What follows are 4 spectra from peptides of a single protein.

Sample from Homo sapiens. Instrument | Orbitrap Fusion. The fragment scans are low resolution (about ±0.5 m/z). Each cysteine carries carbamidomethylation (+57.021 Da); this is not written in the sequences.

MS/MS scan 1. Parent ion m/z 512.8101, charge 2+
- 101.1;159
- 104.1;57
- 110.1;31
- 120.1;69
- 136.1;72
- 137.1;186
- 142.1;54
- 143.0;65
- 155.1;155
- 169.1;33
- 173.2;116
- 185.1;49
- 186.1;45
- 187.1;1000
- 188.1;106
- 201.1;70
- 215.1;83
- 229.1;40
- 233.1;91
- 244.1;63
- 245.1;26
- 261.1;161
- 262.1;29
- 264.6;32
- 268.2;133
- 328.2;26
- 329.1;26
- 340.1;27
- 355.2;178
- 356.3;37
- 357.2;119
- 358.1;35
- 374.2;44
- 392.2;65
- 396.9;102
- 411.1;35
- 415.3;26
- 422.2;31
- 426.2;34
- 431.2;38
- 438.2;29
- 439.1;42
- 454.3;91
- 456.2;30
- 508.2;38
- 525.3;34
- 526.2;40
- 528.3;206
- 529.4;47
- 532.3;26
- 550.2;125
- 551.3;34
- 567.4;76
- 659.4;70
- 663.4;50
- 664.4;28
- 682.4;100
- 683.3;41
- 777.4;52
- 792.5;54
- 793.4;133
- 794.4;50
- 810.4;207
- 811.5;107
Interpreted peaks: y1+ +K(+8.01) at 155.1, y2+ +L at 268.2, y3+ +S at 355.2, y4+ +V at 454.3, y5+ +L at 567.4, y6+ +D at 682.4, y7+ +Q at 810.4, b2+ +TI at 215.1, y1-H2O+ at 137.1, y7-H2O+ at 792.5, y7-NH3+ at 793.4, y7-H2O++ at 396.9, a2+ at 187.1, y3+ isotope at 356.3, y6+ isotope at 683.3, y7-NH3+ isotope at 794.4, y7+ isotope at 811.5
Likeliest peptide: TIQDLVSLK(+8.01)
Chance of being right: 99%
Competing matches: none

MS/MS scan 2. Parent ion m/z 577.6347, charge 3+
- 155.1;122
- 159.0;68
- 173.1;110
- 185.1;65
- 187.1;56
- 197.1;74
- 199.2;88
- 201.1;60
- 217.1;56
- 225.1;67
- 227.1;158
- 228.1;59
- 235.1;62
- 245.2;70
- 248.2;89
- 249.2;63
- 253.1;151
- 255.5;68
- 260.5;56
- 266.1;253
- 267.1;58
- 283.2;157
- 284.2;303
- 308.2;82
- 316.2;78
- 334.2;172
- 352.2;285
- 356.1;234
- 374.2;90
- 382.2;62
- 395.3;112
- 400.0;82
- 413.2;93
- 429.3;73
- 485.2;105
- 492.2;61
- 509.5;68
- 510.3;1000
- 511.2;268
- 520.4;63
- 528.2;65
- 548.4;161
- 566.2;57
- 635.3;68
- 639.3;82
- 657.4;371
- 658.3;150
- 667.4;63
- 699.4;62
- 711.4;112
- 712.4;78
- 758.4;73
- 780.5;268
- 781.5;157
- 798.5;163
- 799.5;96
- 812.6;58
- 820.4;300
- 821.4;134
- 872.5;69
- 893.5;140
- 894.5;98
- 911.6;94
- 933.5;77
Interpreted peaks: y1+ +K(+8.01) at 155.1, y2+ +E at 284.2, y3+ +E at 413.2, y4+ +P at 510.3, y5+ +F at 657.4, y6+ +Y at 820.4, y7+ +L at 933.5, b3+ +ITH at 352.2, b4++ +P at 225.1, b5+ +V at 548.4, b6+ +Y at 711.4, b6++ at 356.1, b7+ +S at 798.5, b7++ at 400.0, b8+ +L at 911.6, y2-H2O+ at 266.1, y5-H2O+ at 639.3, b2-H2O+ at 197.1, b3-H2O+ at 334.2, b8-H2O+ at 893.5, a2+ at 187.1, y4+ isotope at 511.2, y5+ isotope at 658.3, b7+ isotope at 799.5, y6+ isotope at 821.4, b8-H2O+ isotope at 894.5
Likeliest peptide: ITHPVYSLYFPEEK(+8.01)
Chance of being right: 99%
Competing matches: none

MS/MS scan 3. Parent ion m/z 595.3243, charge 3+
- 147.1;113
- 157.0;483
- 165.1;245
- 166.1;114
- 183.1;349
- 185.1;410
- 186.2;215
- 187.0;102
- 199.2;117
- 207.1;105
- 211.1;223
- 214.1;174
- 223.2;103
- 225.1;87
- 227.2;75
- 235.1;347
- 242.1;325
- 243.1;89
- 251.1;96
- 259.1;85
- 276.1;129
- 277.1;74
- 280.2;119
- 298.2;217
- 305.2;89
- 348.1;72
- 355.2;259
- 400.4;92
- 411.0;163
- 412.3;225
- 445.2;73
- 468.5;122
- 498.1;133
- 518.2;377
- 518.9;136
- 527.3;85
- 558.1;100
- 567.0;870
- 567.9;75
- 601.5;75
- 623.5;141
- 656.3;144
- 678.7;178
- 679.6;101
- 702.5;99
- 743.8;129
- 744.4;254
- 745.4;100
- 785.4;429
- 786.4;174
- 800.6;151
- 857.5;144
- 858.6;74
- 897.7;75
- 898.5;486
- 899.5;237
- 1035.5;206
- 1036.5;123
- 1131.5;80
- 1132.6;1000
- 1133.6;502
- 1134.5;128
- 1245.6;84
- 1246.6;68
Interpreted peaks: y3+ +NLR(+10.01) at 412.3, y4+ +D at 527.3, y5+ +E at 656.3, y6+ +E at 785.4, y7+ +I at 898.5, y8+ +H at 1035.5, y8++ at 518.2, y9+ +P at 1132.6, y9++ at 567.0, y10+ +L at 1245.6, y10++ at 623.5, a2+ at 157.0, y1+ or b2+ at 185.1, b3-H2O+ or y2-H2O+ at 280.2, y2+ or b3+ at 298.2, y12++ or b13++ at 743.8, y13++ or b14++ at 800.6, y6+ isotope at 786.4, y7+ isotope at 899.5, y8+ isotope at 1036.5, y9+ isotope at 1133.6, y10+ isotope at 1246.6
Likeliest peptide: SPLLQLPHIEEDNLR(+10.01)
Chance of being right: 99%
Competing matches: none

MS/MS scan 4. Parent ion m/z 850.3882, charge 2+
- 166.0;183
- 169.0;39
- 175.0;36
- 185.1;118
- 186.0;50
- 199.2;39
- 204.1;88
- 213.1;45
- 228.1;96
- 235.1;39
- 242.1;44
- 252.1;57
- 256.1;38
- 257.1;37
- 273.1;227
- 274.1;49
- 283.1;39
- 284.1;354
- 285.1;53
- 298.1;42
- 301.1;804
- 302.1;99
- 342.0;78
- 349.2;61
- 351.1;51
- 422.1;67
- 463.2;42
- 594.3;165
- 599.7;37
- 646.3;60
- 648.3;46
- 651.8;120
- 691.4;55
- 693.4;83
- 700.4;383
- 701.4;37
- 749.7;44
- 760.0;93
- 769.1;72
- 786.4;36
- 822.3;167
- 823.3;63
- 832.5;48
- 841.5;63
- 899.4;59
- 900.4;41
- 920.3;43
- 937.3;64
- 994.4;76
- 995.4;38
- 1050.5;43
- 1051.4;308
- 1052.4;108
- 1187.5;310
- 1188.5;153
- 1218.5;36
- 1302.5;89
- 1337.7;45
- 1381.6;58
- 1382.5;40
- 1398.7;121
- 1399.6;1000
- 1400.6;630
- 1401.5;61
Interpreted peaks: y1+ +R(+10.01) at 185.1, y3+ +FM at 463.2, y4+ +M at 594.3, y5+ +V at 693.4, y6+ +E at 822.3, y7+ +D at 937.3, y8+ +G at 994.4, y9+ +G at 1051.4, y10+ +K(+8.01) at 1187.5, y11+ +D at 1302.5, y11++ at 651.8, y12+ +P at 1399.6, y12++ at 700.4, y13++ +H at 769.1, b2+ +YH at 301.1, y2-H2O+ at 298.1, y7-NH3+ at 920.3, y12-H2O+ at 1381.6, y13-H2O++ at 760.0, b2-H2O+ at 283.1, a2+ at 273.1, prec-H2O++ at 841.5, y6+ isotope at 823.3, y8+ isotope at 995.4, y9+ isotope at 1052.4, y10+ isotope at 1188.5, y12-H2O+ isotope at 1382.5, y12+ isotope at 1400.6
Likeliest peptide: YHPDK(+8.01)GGDEVMFMR(+10.01)
Chance of being right: 99%
Competing matches: none

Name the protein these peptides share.
Translocation protein SEC63 homolog (SEC63, Q9UGP8).

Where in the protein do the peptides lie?
YHPDKGGDEVMFMR (131-144), SPLLQLPHIEEDNLR (382-396), TIQDLVSLK (408-416), ITHPVYSLYFPEEK (634-647).

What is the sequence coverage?
52 of 760 residues, which is 7%.